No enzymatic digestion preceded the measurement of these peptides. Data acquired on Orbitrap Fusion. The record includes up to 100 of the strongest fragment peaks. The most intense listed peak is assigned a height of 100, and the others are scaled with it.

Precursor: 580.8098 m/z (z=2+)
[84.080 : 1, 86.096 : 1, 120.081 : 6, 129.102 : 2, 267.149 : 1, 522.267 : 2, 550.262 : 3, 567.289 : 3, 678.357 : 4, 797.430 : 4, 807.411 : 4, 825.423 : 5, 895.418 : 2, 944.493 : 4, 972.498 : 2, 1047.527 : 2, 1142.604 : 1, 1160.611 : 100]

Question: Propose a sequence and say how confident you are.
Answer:
  RTYEKFFGL: 0.99

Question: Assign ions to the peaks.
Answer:
84.080,Imm-K-NH3
86.096,Imm-L/I
120.081,Imm-F
522.267,a4
550.262,b4
678.357,b5
797.430,a6
807.411,b6-H2O
825.423,b6
944.493,a7
972.498,b7
1160.611,p

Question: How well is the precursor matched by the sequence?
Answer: Calculated m/z 580.8086 implies an error of +2.1 ppm.

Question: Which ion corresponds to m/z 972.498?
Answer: You are looking at b7 at m/z 972.498, which corresponds to the first 7 residues (RTYEKFF), charge 1+.